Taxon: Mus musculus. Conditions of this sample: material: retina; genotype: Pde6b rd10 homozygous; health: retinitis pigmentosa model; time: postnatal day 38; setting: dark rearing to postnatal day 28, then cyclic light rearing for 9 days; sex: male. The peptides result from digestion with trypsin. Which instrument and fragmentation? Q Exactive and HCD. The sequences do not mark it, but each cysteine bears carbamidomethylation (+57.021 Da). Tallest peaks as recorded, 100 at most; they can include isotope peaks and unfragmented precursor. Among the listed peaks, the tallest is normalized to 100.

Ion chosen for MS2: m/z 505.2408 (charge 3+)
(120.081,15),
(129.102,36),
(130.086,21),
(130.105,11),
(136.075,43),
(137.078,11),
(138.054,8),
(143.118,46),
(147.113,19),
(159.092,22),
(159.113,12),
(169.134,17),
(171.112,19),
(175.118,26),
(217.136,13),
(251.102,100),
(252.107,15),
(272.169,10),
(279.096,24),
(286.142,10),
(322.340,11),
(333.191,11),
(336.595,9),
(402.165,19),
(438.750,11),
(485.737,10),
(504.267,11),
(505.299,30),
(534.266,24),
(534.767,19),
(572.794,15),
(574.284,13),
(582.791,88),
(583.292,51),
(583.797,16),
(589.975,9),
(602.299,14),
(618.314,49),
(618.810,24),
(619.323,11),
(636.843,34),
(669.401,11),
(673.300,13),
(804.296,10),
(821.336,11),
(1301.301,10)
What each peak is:
175.118,y1 +R
602.299,y4 +YTY
485.737,y7++ +PRD
534.266,y8++ +P
582.791,y9++ +P
618.314,y10++ +A
279.096,b2 +DY
574.284,y9-NH3++
251.102,a2
136.075,Y immonium
137.078,Y immonium isotope
252.107,a2 isotope
534.767,y8++ isotope
583.292,y9++ isotope
583.797,y9++ 2nd isotope
618.810,y10++ isotope
Assignment: DYAPPPRDYTYR, probability 99%
Explained intensity: 52%
Cleavages seen: 6 of 11
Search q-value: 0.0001
Observed mass: 1512.701 Da
Stretches of unproven order: D1-Y2, P6-D8, Y9-Y11